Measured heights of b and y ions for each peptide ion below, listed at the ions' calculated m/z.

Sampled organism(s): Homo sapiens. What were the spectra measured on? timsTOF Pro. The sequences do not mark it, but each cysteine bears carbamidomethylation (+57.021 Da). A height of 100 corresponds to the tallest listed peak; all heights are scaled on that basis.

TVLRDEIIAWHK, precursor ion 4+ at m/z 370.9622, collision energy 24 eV
284.172	100% = y2
470.251	55% = y3
541.288	18% = y4
585.336	53% = b5
599.335	33% = b10++
654.372	62% = y5
714.378	78% = b6

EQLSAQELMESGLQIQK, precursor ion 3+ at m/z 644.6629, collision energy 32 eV
258.108	95% = b2
371.193	50% = b3
388.255	81% = y3
458.225	92% = b4
516.314	32% = y4
529.262	40% = b5
629.398	34% = y5
657.320	51% = b6
686.420	41% = y6
702.364	40% = y12++
773.452	100% = y7
786.363	50% = b7
899.447	33% = b8
902.494	58% = y8
1030.487	20% = b9
1033.535	67% = y9

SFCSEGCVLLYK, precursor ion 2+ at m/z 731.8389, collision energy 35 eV
235.108	24% = b2
310.176	19% = y2
395.138	28% = b3
423.260	100% = y3
482.170	40% = b4
536.344	20% = y4
611.213	9% = b5
635.413	19% = y5
795.443	12% = y6
852.465	65% = y7
927.333	25% = b8
981.507	15% = y8
1040.418	27% = b9
1068.539	31% = y9
1228.570	11% = y10

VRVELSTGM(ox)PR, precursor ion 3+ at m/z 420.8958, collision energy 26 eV
256.177	11% = b2
272.172	15% = y2
355.245	17% = b3
419.207	15% = y3
476.229	18% = y4
484.288	100% = b4
495.258	14% = b9++
577.276	12% = y5
597.372	23% = b5
664.308	16% = y6
684.404	15% = b6
785.452	8% = b7
842.473	8% = b8
1005.503	8% = y9

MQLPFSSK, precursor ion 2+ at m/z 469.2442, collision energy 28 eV
260.106	44% = b2
321.177	45% = y3
373.190	42% = b3
468.245	51% = y4
565.298	100% = y5
678.382	97% = y6
806.441	7% = y7

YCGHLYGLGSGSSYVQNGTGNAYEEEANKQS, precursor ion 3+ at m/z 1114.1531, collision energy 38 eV
362.203	72% = y3
476.246	77% = y4
547.283	40% = y5
676.326	58% = y6
749.326	74% = y14++
751.822	80% = b14++
794.329	44% = b6
801.356	92% = b15++
805.369	57% = y7
851.350	48% = b7
870.377	57% = y16++
922.407	38% = b17++
934.411	56% = y8
1001.442	47% = b19++
1001.443	39% = y18++
1021.456	54% = b9
1097.475	54% = y9
1108.488	100% = b10
1122.492	66% = b22++
1168.512	45% = y10
1204.024	49% = b23++
1252.542	28% = b12
1339.576	33% = y12
1497.645	33% = y14

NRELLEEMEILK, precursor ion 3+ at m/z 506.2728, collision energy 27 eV
260.197	77% = y2
400.194	100% = b3
502.324	35% = y4
513.278	90% = b4
626.362	64% = b5
633.364	71% = y5
755.405	52% = b6
762.407	36% = y6
884.447	16% = b7
891.449	28% = y7
1004.533	35% = y8
1015.488	53% = b8

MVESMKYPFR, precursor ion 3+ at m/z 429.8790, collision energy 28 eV
231.116	95% = b2
322.187	100% = y2
419.240	60% = y3
582.303	37% = y4
710.398	80% = y5
928.471	79% = y7
1057.514	56% = y8

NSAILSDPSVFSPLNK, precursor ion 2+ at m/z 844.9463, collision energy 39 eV
202.082	19% = b2
261.156	100% = y2
273.119	24% = b3
374.240	11% = y3
386.203	35% = b4
471.293	57% = y4
499.287	11% = b5
558.325	31% = y5
586.320	19% = b6
701.346	19% = b7
705.393	18% = y6
804.461	5% = y7
885.431	16% = b9
891.493	13% = y8
988.546	27% = y9
1103.573	5% = y10
1131.568	17% = b11
1190.605	6% = y11
1218.600	2% = b12
1303.689	18% = y12
1416.773	16% = y13

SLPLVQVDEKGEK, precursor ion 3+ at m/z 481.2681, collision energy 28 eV
295.661	100% = y5++
333.177	63% = y3
353.174	59% = y6++
461.272	31% = y4
466.738	80% = y8++
516.272	58% = y9++
572.814	14% = y10++
590.314	63% = y5
621.340	49% = y11++
638.387	44% = b6
705.341	56% = y6
804.410	12% = y7
932.468	55% = y8
981.525	39% = b9
1031.537	28% = y9

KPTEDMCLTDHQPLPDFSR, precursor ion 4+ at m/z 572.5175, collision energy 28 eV
621.299	64% = y5
656.818	98% = y11++
713.360	89% = y12++
728.813	53% = b12++
862.343	100% = b7
959.495	28% = y8